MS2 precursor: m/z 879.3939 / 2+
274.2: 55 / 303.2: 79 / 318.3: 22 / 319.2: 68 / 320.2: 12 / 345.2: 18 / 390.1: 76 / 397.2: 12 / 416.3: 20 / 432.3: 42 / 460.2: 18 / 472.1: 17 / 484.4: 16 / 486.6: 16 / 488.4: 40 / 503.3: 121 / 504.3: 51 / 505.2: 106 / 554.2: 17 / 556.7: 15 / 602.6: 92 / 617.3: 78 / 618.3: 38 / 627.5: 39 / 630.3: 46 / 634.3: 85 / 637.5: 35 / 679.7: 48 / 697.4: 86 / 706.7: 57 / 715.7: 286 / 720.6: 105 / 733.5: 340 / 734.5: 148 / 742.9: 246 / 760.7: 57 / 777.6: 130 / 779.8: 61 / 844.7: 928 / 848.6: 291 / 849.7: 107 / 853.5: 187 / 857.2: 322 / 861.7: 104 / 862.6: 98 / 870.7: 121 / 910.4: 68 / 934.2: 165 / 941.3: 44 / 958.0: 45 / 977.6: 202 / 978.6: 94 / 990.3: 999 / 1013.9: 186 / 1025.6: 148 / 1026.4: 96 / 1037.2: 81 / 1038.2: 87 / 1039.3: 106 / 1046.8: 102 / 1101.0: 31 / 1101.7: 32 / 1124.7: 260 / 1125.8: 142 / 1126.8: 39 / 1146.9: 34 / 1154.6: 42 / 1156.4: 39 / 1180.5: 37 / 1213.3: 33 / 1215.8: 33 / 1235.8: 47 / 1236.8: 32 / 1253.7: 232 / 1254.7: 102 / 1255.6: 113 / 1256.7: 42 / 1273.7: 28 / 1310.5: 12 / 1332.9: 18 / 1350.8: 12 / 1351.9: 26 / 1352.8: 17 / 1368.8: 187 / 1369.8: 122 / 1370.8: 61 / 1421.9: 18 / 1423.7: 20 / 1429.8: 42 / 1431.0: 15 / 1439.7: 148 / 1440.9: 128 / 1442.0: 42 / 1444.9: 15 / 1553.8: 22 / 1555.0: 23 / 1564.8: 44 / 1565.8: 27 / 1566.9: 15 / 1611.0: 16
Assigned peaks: y2 +KR (303.2); y3 +E (432.3); y4 +A (503.3); y5 +V (602.6); y6 +M (733.5); y7 +D (848.6); y8 +E (977.6); y9 +F (1124.7); y10 +E (1253.7); y10++ (627.5); y11 +D (1368.8); y12 +A (1439.7); y12++ (720.6); y13 +N (1553.8); y13++ (777.6); b2 +[Carbamidomethyl]-FN (319.2); b4 +AD (505.2); b5 +E (634.3); b7 +FE (910.4); b8 +D (1025.6); b9 +M (1156.4); b10 +V (1255.6); y10-H2O (1235.8); b4-NH3 (488.4); b5-NH3 (617.3); precursor-H2O++ (870.7); y4 isotope (504.3); b5-NH3 isotope (618.3); y6 isotope (734.5); y7 isotope (849.7); y8 isotope (978.6); b8 isotope (1026.4); y9 isotope (1125.8); y10-H2O isotope (1236.8); y10 isotope (1254.7); b10 isotope (1256.7); y11 isotope (1369.8); y12 isotope (1440.9); y13 isotope (1555.0)
Ranked matches: {"[Carbamidomethyl]-FNADEFEDMVAEKR": 0.90}
Formula: C75H112N20O27S
Precursor error: +0.3 ppm
Intensity explained: 45%
Backbone bonds with an ion: 12 of 13
Precursor neutral mass: 1756.773 Da
Residues the ladder does not order: K13-R14

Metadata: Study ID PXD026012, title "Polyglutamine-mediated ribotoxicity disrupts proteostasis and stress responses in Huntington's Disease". The study covers Homo sapiens and Mus musculus. The enzyme used for digestion was trypsin. Fragments were measured at unit resolution, so match them within 0.5 m/z.